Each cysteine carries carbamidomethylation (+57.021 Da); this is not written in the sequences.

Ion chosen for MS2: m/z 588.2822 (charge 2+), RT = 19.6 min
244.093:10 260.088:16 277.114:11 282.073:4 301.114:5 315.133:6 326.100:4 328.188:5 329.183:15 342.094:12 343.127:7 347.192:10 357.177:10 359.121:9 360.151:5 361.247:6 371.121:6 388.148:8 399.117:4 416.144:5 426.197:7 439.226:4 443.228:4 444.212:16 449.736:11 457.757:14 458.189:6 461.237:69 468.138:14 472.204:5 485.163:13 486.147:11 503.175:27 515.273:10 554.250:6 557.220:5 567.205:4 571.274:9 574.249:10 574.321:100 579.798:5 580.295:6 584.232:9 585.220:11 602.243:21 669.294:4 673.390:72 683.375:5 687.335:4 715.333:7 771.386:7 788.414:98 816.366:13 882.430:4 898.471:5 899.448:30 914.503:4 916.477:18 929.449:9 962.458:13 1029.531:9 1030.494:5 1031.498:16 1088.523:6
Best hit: SGDQDVINEAK
ID confidence: 99%
Molecular formula: C47H78N14O21
Theoretical neutral mass: 1174.5466 Da
Precursor error: +2.8 ppm
Bonds covered: 8 of 10
Neutral mass: 1174.550 Da
Fragment assignments: 574.321 = y5; 788.414 = y7; 673.390 = y6; 461.237 = y4; 899.448 = y8-NH3; 503.175 = b5; 602.243 = b6; 916.477 = y8; 260.088 = b3; 444.212 = y4-NH3; 1031.498 = y9; 329.183 = y3-H2O; 485.163 = b5-H2O; 449.736 = y8-H2O^2+; 486.147 = b5-NH3; 585.220 = b6-NH3; 347.192 = y3; 244.093 = internal DQ; 357.177 = internal INE; 574.249 = a6; 359.121 = internal DQD; 584.232 = b6-H2O; 388.148 = b4; 771.386 = y7-NH3; 715.333 = b7; 315.133 = internal NEA; 371.121 = b4-NH3; 1088.523 = y10; 458.189 = internal DQDV; 301.114 = internal GDQ; 360.151 = a4; 898.471 = y8-H2O; 416.144 = internal GDQD; 328.188 = internal DVI; 443.228 = y4-H2O; 687.335 = a7

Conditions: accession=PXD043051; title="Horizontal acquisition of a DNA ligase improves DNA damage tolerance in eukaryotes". The material is from Adineta vaga. Conditions of this sample: material: whole animal soluble protein extract. The proteins underwent trypsin digestion. MS/MS acquired on timsTOF Pro.